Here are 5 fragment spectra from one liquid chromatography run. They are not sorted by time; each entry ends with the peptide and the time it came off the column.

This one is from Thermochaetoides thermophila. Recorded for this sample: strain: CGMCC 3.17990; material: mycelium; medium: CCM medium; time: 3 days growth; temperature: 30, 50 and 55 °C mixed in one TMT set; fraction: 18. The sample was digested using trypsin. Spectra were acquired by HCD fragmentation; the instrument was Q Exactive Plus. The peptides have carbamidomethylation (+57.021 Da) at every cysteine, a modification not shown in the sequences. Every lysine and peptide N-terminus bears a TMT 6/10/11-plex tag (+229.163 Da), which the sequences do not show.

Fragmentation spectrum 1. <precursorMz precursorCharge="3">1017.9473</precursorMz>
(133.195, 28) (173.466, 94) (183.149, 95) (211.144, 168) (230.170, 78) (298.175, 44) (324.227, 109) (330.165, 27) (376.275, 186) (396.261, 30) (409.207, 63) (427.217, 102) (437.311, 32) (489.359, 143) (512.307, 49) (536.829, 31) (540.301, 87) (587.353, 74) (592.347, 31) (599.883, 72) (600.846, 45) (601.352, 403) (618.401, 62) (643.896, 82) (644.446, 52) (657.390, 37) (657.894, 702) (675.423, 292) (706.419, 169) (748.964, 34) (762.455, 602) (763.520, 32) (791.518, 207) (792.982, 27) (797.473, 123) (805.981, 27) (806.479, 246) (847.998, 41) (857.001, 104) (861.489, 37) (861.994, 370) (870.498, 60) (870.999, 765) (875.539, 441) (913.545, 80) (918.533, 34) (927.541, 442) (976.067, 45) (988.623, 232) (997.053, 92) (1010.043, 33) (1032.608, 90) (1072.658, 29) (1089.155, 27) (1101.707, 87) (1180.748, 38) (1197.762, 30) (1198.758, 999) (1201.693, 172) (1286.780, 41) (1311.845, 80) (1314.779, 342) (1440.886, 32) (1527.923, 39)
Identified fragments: 183.15 int(LP-CO); 211.14 int(LP); 230.17 tag ion; 298.18 int(PLS); 324.23 int(LPL); 330.17 int(SEL); 376.28 y1; 396.26 b3++; 427.22 int(PSEL); 437.31 int(LPLL); 489.36 y2; 536.83 b6++; 540.30 int(PLSEL); 592.35 b7-H2O++; 599.88 y9++; 601.35 b7++; 618.40 y3; 644.45 b2; 657.89 b8++; 675.42 y4; 706.42 b9++; 762.46 y5; 763.52 a3; 791.52 b3; 797.47 b11-H2O++; 806.48 b11++; 861.99 b12-H2O++; 871.00 b12++; 875.54 y6; 918.53 b13-H2O++; 927.54 b13++; 976.07 b14++; 988.62 y7; 1032.61 b15++; 1072.66 b6; 1089.16 b16++; 1101.71 y8; 1180.75 y9-H2O; 1198.76 y9; 1201.69 b7; 1286.78 a8; 1311.85 y10; 1314.78 b8; 1440.89 y11; 1527.92 y12
Candidates: {"GKFPPSELPLSELPLLLSGELK": 0.99}
Recorded at 35.6 min

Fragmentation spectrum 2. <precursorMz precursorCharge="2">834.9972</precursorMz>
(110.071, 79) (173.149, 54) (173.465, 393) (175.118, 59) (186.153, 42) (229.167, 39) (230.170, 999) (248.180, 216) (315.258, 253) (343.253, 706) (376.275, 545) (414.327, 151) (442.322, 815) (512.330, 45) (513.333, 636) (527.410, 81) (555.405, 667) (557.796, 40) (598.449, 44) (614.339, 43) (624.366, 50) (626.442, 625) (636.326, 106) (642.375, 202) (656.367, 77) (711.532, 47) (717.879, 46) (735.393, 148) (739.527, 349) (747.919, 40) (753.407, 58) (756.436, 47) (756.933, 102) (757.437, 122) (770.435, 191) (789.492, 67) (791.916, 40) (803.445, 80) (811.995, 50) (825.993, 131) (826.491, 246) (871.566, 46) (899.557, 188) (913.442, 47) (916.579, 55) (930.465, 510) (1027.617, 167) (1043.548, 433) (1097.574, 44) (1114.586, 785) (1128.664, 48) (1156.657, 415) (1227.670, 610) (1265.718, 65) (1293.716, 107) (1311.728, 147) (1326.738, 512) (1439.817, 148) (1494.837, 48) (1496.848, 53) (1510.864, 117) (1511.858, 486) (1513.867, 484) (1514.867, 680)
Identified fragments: 110.07 H immonium; 230.17 tag ion; 315.26 a1; 343.25 b1; 376.28 y1; 414.33 a2; 442.32 b2; 513.33 y2; 527.41 a3; 555.41 b3; 557.80 y7++; 598.45 a4; 614.34 y8++; 624.37 y3-H2O; 626.44 b4; 642.38 y3; 711.53 a5; 739.53 b5; 753.41 y4-NH3; 770.44 y4; 825.99 parent-H2O++; 826.49 parent-H2O++ M+1; 871.57 a6; 899.56 b6; 913.44 y5-NH3; 930.47 y5; 1027.62 b7; 1043.55 y6; 1114.59 y7; 1128.66 a8; 1156.66 b8; 1227.67 y8; 1265.72 a9; 1293.72 b9; 1326.74 y9
Candidates: {"LVIALCQEHK": 0.99}
Recorded at 22.1 min

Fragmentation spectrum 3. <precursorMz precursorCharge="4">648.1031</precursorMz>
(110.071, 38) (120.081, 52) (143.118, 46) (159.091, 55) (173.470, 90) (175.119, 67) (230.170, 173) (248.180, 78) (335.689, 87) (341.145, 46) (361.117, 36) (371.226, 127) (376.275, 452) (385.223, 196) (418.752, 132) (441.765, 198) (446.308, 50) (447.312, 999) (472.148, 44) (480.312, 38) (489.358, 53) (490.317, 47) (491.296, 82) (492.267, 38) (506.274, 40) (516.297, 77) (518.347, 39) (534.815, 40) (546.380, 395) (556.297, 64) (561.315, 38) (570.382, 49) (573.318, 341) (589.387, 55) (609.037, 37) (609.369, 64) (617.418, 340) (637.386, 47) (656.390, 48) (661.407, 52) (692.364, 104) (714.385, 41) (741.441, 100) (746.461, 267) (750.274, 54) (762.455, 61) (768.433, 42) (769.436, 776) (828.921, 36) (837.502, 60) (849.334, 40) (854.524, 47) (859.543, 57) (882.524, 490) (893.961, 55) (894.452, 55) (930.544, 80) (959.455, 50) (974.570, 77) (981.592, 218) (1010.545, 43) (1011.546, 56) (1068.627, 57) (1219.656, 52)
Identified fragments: 230.17 tag ion; 361.12 int(GGMD); 376.28 y1; 447.31 y2; 516.30 b3; 546.38 y3; 556.30 b4-NH3; 573.32 b4; 617.42 y4; 741.44 a6; 746.46 y5; 769.44 b6; 854.52 a7; 859.54 y6; 882.52 b7; 974.57 y7; 981.59 b8; 1068.63 b9; 1219.66 y10
Candidates: {"ASQGPVIVSSSQGGMDIEAVAK": 0.99}
Recorded at 24.5 min

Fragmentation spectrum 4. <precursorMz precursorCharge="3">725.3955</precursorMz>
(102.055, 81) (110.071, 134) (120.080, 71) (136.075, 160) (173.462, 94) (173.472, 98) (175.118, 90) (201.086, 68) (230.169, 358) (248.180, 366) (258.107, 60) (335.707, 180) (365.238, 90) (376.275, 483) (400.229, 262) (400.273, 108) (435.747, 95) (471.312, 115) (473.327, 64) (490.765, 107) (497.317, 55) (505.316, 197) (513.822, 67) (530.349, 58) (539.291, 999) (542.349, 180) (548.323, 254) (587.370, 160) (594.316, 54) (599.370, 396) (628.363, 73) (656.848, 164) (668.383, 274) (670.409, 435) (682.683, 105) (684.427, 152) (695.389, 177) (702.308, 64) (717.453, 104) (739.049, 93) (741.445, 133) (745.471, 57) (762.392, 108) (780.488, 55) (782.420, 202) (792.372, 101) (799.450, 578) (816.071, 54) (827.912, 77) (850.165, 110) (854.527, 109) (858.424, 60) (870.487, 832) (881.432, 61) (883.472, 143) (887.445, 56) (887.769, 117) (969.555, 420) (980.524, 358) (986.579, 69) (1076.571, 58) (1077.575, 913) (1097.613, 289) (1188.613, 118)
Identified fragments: 102.06 E immonium; 120.08 F immonium; 201.09 int(AE); 230.17 tag ion; 258.11 int(GAE); 376.28 y1; 400.27 b2; 471.31 b3; 490.77 y7++; 539.29 y8++; 542.35 b4; 548.32 y3; 594.32 y9-H2O++; 599.37 b5; 670.41 b6; 695.39 y4; 782.42 y5; 799.45 b7; 870.49 b8; 883.47 y6; 969.56 b9; 980.52 y7; 1077.58 y8; 1097.61 b10; 1188.61 y9-NH3
Candidates: {"AVAAGAEAVQPPTSFGDK": 0.99}
Recorded at 21.2 min

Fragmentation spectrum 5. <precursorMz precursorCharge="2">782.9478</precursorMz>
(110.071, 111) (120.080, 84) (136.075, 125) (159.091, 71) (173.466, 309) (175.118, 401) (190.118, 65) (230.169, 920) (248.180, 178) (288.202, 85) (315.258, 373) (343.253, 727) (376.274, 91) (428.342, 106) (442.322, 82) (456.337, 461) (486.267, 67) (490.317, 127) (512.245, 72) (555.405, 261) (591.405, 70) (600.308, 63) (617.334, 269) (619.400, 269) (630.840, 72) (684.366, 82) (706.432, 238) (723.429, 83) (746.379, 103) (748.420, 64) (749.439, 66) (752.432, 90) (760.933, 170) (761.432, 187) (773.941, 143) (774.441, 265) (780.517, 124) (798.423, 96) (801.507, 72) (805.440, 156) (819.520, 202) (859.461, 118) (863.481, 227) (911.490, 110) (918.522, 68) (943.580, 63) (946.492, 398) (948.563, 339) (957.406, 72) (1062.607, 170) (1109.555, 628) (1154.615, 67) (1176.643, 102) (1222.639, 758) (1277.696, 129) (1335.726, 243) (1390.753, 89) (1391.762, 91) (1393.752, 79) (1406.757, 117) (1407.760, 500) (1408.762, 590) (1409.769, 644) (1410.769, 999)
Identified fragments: 136.08 Y immonium; 175.12 y1; 230.17 tag ion; 288.20 y2; 315.26 a1; 343.25 b1; 428.34 a2; 456.34 b2; 486.27 y4-NH3; 591.41 a3; 600.31 y5-NH3; 617.33 y5; 619.40 b3; 706.43 b4; 746.38 y6; 773.94 parent-H2O++; 774.44 parent-H2O++ M+1; 801.51 b5-H2O; 819.52 b5; 859.46 y7; 946.49 y8; 948.56 b6; 1062.61 b7; 1109.56 y9; 1176.64 b8; 1222.64 y10; 1277.70 b9
Candidates: {"LLYSLENNTIR": 0.99}
Recorded at 29.2 min